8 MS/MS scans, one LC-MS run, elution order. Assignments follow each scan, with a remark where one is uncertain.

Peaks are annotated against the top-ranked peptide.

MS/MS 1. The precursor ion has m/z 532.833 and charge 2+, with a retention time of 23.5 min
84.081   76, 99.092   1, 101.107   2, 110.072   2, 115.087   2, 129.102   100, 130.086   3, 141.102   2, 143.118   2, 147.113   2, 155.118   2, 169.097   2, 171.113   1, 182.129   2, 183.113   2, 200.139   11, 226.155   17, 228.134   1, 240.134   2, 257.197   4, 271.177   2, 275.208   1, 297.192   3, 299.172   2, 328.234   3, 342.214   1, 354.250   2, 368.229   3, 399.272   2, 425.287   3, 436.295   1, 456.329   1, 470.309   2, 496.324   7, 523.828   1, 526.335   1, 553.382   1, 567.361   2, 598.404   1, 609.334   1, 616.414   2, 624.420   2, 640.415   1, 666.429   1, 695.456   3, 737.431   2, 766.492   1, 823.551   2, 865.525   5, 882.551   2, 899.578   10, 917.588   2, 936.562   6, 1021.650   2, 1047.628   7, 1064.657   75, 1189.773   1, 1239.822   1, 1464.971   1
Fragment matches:
865.525 y7
936.562 y8 +A
200.139 b2 +KA
297.192 b3 +P
425.287 b4 +K
553.382 b5 +K
624.420 b6 +A
899.578 b8 +FK
182.129 b2-H2O
183.113 b2-NH3
882.551 b8-NH3
101.107 a1
523.828 parent-H2O²⁺
1064.657 parent
84.081 immonium K-NH3
Candidate sequences:
1. KAPKKAFKF 90%
Chemical formula: C53H85N13O10
Explained intensity: 50%
Bonds covered: 7 of 8
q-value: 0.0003
Protein: Uncharacterized protein C3orf20 (C3orf20, Q8ND61)
Protein positions: 367-375

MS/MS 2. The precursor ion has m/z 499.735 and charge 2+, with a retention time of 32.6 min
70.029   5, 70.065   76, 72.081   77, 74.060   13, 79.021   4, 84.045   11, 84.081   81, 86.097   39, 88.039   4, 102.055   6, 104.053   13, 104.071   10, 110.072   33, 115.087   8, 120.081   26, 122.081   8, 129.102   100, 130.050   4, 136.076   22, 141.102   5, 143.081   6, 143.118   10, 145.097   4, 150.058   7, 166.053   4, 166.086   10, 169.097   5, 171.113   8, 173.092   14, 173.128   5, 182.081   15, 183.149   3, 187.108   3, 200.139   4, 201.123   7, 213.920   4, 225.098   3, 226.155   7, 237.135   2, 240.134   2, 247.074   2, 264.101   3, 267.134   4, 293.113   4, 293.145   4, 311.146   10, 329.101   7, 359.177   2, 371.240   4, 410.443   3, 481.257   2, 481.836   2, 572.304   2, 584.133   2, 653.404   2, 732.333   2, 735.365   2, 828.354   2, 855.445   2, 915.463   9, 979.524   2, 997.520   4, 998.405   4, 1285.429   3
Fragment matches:
150.058 y1 +M
264.101 y2 +N
828.354 y7
171.113 b2 +VA
572.304 b6
735.365 b7 +Y
247.074 y2-NH3
359.177 b7-H2O²⁺
143.118 a2
72.081 immonium V
84.045 immonium E-H2O
84.081 immonium K-NH3
102.055 immonium E
104.053 immonium M
136.076 immonium Y
Candidate sequences:
1. VAKESGYNM 95%
Chemical formula: C42H67N11O15S
Explained intensity: 33%
Bonds covered: 4 of 8
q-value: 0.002
Protein: Glycogen debranching enzyme (AGL, P35573)
Protein positions: 149-157

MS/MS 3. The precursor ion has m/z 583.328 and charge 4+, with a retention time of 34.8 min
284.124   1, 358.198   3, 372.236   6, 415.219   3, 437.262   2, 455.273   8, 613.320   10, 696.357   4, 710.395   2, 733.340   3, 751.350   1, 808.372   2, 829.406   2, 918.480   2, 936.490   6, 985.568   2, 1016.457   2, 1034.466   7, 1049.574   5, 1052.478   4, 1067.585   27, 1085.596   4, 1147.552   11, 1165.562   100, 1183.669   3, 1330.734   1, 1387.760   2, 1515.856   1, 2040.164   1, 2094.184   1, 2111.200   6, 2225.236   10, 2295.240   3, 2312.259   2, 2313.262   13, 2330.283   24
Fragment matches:
985.568 b8
1183.669 b10 +PT
1330.734 b11 +F
1387.760 b12 +G
1515.856 b13 +K
2040.164 b18
2111.200 b19 +A
2225.236 b20 +N
2094.184 b19-NH3
2330.283 parent
Candidate sequences:
1. NRRFVNVVPTFGKKKGPNANS 90%
Chemical formula: C103H168N34O28
Explained intensity: 18%
Bonds covered: 8 of 20
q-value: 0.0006
Protein: Ubiquitin-like FUBI-ribosomal protein eS30 fusion protein (FAU, P62861)
Protein positions: 113-133

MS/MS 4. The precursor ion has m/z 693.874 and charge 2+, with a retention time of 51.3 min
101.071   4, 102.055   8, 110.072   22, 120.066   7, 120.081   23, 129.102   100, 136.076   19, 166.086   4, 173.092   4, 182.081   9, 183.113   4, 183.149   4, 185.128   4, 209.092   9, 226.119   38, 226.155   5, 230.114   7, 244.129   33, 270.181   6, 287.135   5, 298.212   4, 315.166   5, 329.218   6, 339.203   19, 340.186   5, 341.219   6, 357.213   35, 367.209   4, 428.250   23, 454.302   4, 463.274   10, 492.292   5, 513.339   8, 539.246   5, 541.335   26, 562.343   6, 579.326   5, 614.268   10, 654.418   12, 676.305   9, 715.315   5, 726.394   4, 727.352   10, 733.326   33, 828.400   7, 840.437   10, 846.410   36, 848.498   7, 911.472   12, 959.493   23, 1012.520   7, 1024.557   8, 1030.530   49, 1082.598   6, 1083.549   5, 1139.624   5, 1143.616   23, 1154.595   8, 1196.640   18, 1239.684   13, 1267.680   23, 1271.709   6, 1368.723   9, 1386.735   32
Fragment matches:
120.066 y1 +T
539.246 y6
676.305 y7 +H
733.326 y8 +G
846.410 y9 +I
541.335 b5
654.418 b6 +I
848.498 b8 +GH
1082.598 b10 +SF
1139.624 b11 +G
1196.640 b12 +G
1267.680 b13 +A
102.055 y1-H2O
173.092 y2-H2O
230.114 y3-H2O
287.135 y4-H2O
715.315 y8-H2O
828.400 y9-H2O
513.339 a5
1239.684 a13
1386.735 parent
270.181 internal VIG
341.219 internal AVIG
110.072 immonium H
120.081 immonium F
Candidate sequences:
1. KEIAVIGHSFGGAT 60%
2. EKIAVIGHSFGGAT 15%

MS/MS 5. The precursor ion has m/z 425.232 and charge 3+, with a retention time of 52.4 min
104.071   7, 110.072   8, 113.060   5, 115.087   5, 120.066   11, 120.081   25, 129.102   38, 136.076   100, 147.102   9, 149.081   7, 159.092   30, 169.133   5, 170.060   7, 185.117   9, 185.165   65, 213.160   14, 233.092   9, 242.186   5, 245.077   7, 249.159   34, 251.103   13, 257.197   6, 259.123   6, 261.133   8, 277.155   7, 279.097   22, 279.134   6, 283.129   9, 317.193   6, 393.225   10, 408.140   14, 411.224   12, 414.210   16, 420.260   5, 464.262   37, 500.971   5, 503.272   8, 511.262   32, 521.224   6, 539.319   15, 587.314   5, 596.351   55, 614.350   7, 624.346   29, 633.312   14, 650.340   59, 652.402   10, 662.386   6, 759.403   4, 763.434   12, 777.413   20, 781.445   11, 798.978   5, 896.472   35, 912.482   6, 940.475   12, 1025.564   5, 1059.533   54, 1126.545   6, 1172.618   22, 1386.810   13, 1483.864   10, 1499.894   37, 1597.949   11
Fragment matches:
393.225 y3 +ARF
464.262 y4 +A
650.340 y5 +W
414.210 b4
511.262 b5 +P
624.346 b6 +I
633.312 y5-NH3
115.087 a2
596.351 a6
120.081 immonium F
159.092 immonium W
Candidate sequences:
1. AARDPIWAARF 99%
Chemical formula: C59H88N18O14
Explained intensity: 29%
Bonds covered: 5 of 10
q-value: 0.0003
Protein: Zinc finger protein 862 (ZNF862, O60290)
Protein positions: 207-217

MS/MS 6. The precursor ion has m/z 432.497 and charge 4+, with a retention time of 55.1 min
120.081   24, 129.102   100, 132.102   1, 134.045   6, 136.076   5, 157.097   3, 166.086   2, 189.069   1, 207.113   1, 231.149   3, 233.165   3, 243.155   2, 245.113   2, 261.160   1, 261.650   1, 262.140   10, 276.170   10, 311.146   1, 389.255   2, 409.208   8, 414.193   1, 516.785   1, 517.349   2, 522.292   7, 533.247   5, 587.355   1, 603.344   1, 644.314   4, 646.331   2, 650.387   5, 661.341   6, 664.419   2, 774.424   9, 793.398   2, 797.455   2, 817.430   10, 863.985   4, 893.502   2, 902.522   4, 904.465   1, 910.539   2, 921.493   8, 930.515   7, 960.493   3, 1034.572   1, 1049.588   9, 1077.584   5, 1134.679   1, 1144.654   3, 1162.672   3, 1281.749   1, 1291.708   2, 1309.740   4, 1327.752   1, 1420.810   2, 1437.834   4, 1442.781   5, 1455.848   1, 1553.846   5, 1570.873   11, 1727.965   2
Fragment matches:
134.045 y1 +D
262.140 y2 +K
409.208 y3 +F
522.292 y4 +L
261.650 y4²⁺
650.387 y5 +K
797.455 y6 +F
910.539 y7 +L
1442.781 y11
1570.873 y12 +K
157.097 b2 +GV
817.430 b7
930.515 b8 +L
1077.584 b9 +F
603.344 b10²⁺ +K
245.113 y2-NH3
1553.846 y12-NH3
129.102 a2
902.522 a8
1049.588 a9
863.985 parent²⁺
233.165 internal LF-CO
261.160 internal LF
276.170 internal KF
389.255 internal LFK
517.349 internal KLFK
533.247 internal FRND
120.081 immonium F
Candidate sequences:
1. GVKFRNDLFKLFKD 99%
Chemical formula: C82H127N21O20
Explained intensity: 75%
Bonds covered: 9 of 13
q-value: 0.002
Protein: C-C chemokine receptor type 7 (CCR7, P32248)
Protein positions: 330-343

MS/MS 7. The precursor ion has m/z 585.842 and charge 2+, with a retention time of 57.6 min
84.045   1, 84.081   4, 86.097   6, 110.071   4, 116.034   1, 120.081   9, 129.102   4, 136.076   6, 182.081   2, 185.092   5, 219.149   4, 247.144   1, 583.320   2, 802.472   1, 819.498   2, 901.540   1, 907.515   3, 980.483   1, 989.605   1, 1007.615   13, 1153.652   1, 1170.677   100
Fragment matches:
182.081 y1 +Y
247.144 b2 +FV
819.498 b6
989.605 b8 +VA
907.515 y7-NH3
802.472 b6-NH3
901.540 b7-NH3
219.149 a2
1170.677 parent
86.097 immonium L/I
120.081 immonium F
136.076 immonium Y
Candidate sequences:
1. FVFRIRVAY 90%
Chemical formula: C58H87N15O11
Explained intensity: 79%
Bonds covered: 3 of 8
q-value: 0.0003
Protein: Nucleolar protein 6 (NOL6, Q9H6R4)
Protein positions: 791-799

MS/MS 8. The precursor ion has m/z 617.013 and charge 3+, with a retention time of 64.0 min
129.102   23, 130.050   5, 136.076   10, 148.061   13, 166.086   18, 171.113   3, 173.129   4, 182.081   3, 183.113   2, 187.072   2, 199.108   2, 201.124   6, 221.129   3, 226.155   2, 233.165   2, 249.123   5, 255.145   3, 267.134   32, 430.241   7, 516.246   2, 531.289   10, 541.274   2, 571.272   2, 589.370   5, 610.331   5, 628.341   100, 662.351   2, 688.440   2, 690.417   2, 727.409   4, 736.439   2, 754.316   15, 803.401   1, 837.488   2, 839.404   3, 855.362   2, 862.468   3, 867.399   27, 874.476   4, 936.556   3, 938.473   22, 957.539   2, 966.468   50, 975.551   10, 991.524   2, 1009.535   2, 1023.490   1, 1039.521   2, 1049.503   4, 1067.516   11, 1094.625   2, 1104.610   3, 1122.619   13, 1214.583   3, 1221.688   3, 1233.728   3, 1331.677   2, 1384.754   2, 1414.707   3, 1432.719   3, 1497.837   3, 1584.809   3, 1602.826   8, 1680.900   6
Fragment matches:
430.241 y4
531.289 y5 +T
628.341 y6 +P
727.409 y7 +V
874.476 y8 +F
187.072 b2 +GE
662.351 b6
862.468 b8 +SI
975.551 b9 +L
1122.619 b10 +F
1221.688 b11 +V
255.145 y2-NH3
610.331 y6-H2O
516.246 b5-H2O
957.539 b9-H2O
1104.610 b10-H2O
1094.625 a10
Candidate sequences:
1. GEVTFKSILFVPTSAPR 99%
Chemical formula: C86H137N21O24
Explained intensity: 35%
Bonds covered: 8 of 16
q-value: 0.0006
Protein: Endoplasmin (HSP90B1, P14625)
Protein positions: 379-395

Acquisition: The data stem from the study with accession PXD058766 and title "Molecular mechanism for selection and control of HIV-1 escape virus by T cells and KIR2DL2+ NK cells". Species listed for the study: Homo sapiens and Human immunodeficiency virus 1. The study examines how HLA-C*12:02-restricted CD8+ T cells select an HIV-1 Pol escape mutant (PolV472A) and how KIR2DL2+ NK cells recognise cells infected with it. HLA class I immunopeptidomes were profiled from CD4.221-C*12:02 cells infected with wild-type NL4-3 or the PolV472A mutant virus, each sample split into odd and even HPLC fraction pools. Experimental condition: strain: CD4.221-C*12:02; material: B lymphoblastoid cells; treatment: HIV-1 NL4-3 PolV472A infection; genotype: virus Pol V472A mutant; time: 3 days post infection; extract: HLA class I peptides (W6/32 immunoprecipitation); fraction: even fraction pool. Undigested sample; no protease applied. Mass spectrometer: Q Exactive HF.